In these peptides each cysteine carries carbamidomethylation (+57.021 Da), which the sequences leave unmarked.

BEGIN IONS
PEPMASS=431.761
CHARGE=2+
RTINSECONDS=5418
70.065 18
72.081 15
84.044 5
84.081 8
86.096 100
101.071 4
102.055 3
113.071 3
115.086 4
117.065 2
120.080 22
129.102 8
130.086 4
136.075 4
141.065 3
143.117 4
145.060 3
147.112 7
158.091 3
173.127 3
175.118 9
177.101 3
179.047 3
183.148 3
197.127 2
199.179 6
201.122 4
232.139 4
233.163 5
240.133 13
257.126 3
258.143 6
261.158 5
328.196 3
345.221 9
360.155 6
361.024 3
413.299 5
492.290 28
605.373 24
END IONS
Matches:
1. GSILFLGR | probable, 95%
Modified residues: none
Molecular formula: C40H67N11O10
Intensity explained: 67%
Bond coverage: 6 of 7
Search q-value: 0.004
Cleavage: one end was not made by the enzyme
Fragment matches:
imm(L/I): 86.10
a2: 117.07
imm(F): 120.08
b2: 145.06
y1-NH3: 158.09
SI-CO internal: 173.13
y1: 175.12
SI internal: 201.12
y2: 232.14
LF-CO internal: 233.16
b3-H2O: 240.13
b3: 258.14
LF internal: 261.16
y3-NH3: 328.20
y3: 345.22
y4: 492.29
y5: 605.37

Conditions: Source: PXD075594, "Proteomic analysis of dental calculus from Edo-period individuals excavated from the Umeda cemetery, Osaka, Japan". This one is from Homo sapiens. The sample was digested using trypsin. The instrument in this experiment was Q Exactive Plus; ions were fragmented by HCD.